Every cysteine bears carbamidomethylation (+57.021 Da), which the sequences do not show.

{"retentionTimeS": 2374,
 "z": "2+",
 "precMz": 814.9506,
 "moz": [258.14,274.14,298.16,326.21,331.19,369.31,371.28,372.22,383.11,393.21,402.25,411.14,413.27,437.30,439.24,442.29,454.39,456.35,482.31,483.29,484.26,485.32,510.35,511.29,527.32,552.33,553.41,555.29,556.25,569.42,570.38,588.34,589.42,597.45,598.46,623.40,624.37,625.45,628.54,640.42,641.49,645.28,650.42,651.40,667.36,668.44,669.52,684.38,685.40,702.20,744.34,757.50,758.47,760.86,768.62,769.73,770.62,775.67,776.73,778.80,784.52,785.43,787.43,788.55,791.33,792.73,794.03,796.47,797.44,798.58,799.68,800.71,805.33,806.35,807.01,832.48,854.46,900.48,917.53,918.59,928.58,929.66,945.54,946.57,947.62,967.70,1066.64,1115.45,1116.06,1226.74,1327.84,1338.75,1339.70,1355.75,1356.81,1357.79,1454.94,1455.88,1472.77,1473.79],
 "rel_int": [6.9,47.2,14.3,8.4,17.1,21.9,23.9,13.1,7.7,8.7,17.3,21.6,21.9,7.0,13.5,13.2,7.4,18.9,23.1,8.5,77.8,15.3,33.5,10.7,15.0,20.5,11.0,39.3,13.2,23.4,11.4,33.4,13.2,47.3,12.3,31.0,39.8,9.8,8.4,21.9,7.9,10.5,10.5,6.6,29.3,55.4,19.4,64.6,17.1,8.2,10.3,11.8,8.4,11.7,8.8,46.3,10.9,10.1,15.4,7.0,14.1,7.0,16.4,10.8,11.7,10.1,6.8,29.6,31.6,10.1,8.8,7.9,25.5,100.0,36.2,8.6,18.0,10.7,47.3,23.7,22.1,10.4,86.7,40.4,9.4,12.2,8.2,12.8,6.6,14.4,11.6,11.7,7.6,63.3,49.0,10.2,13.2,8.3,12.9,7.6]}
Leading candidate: RVCFVLGIPPSEVR, probability 99%
Molecular formula: C73H121N21O19S
Calculated monoisotopic mass: 1627.8868 Da
Matched intensity: 38%
Source protein: Uncharacterized protein (Tb06.26G9.580, Q587C2)
Organism: Trypanosoma brucei
Peak identities:
* 274.14 = y2+
* 484.26 = y9++
* 645.28 = b5-NH3+
* 667.36 = y6-NH3+
* 684.38 = y6+
* 685.40 = y6+ isotope
* 757.50 = b6-H2O+
* 797.44 = y7+
* 798.58 = y7+ isotope
* 806.35 = precursor-H2O++
* 832.48 = b7+
* 854.46 = y8+
* 928.58 = b8-NH3+
* 929.66 = b8-NH3+ isotope
* 945.54 = b8+
* 946.57 = b8+ isotope
* 967.70 = y9+
* 1066.64 = y10+
* 1226.74 = b11+
* 1338.75 = b12-NH3+
* 1339.70 = b12-NH3+ isotope
* 1355.75 = b12+
* 1356.81 = b12+ isotope
* 1472.77 = y13+
* 1473.79 = y13+ isotope

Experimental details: Source organism: Trypanosoma brucei brucei TREU927. Sample details: strain: TREU927; material: affinity-purified mitoribosomal small subunit assembly intermediate. Peptides were generated by digestion with trypsin. Analysis was carried out on LTQ Orbitrap Elite. MS2 resolution: low (0.5 m/z tolerance).